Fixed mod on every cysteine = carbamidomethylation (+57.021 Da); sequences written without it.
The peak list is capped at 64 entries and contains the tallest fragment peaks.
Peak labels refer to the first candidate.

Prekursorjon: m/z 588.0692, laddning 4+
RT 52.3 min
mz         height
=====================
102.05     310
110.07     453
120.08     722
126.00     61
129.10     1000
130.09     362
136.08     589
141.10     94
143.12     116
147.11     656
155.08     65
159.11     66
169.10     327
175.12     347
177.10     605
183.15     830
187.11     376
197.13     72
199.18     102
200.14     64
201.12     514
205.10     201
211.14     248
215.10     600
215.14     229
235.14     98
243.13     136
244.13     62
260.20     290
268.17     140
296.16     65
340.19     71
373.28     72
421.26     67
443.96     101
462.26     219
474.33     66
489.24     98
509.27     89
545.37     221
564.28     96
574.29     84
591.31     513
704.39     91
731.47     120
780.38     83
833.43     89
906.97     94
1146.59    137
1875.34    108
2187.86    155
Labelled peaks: y1 = 147.11; y2 = 260.20; y3 = 373.28; y4 = 474.33; y5 = 545.37; y7 = 731.47; b2 = 215.10; y1-H2O = 129.10; y1-NH3 = 130.09; y16-NH3++ = 833.43; a2 = 187.11; internal-PIE = 340.19; Imm-E = 102.05; Imm-H = 110.07
Peptide candidates:
#1 VDLPIEVHTHATTGM[+15.9949]SVATLIK - 90%
Modifications: oxidation on M15
Theoretical neutral mass: 2348.2410 Da
Matched intensity: 38%
Bond coverage: 7 of 21
Residues the ladder does not order: V1-D2, L3-M15, S16-V17

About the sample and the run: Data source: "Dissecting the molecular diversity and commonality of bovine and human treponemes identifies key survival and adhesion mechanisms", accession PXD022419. Recorded for this sample: material: cell pellet. The protease used was trypsin. Instrument: Q Exactive.